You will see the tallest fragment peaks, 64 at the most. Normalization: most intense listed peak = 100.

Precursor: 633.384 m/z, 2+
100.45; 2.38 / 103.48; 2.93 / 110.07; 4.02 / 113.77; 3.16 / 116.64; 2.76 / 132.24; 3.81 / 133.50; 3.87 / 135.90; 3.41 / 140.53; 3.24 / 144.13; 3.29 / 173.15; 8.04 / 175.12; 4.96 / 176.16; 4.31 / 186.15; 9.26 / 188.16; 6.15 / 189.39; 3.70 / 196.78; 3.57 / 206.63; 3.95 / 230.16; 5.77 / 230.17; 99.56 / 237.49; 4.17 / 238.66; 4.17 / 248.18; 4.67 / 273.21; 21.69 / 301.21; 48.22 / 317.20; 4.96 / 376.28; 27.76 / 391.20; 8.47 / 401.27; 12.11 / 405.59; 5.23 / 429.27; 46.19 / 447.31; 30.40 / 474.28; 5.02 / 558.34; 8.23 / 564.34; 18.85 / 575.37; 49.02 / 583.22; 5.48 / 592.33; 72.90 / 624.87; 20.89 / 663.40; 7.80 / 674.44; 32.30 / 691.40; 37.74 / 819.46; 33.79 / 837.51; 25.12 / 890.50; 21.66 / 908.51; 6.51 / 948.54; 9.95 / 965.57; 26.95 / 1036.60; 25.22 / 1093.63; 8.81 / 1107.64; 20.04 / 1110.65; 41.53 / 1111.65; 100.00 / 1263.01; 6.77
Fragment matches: 376.28 y1 +K(+229.16) | 447.31 y2 +A | 575.37 y3 +Q | 674.44 y4 +V | 837.51 y5 +Y | 965.57 y6 +Q | 301.21 b1 +(+229.16)-A | 429.27 b2 +Q | 592.33 b3 +Y | 691.40 b4 +V | 819.46 b5 +Q | 890.50 b6 +A | 558.34 y3-17 | 948.54 y6-17 | 273.21 a1 | 401.27 a2 | 564.34 a3 | 663.40 a4 | 624.87 prec-17^2+ | 391.20 int(QYV) | 230.17 intact tag
Candidate peptides: {"(+229.16)-AQYVQAK(+229.16)": "confident, 99%"}
Modifications: a TMT 6/10/11-plex tag on the N-terminus and a TMT 6/10/11-plex tag on K7
Formula: C52[13C]8H98N12[15N]2O15
Monoisotopic mass: 1264.7545 Da
Backbone bonds with an ion: 6 of 6
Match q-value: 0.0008
Source protein: THUMP domain-containing protein 1 (THUMPD1, A0A8C0LVE7)
Protein positions: 20-26
Measured neutral mass: 1264.753 Da
Order not shown by the fragments: none

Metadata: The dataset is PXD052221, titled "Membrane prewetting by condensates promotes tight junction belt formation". The analysed material came from Canis lupus familiaris. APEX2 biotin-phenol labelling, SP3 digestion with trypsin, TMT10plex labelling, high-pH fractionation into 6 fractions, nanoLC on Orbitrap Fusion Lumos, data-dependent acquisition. Sample conditions: strain: MDCK-II. Proteins were digested with trypsin. Instrument | Orbitrap Fusion Lumos.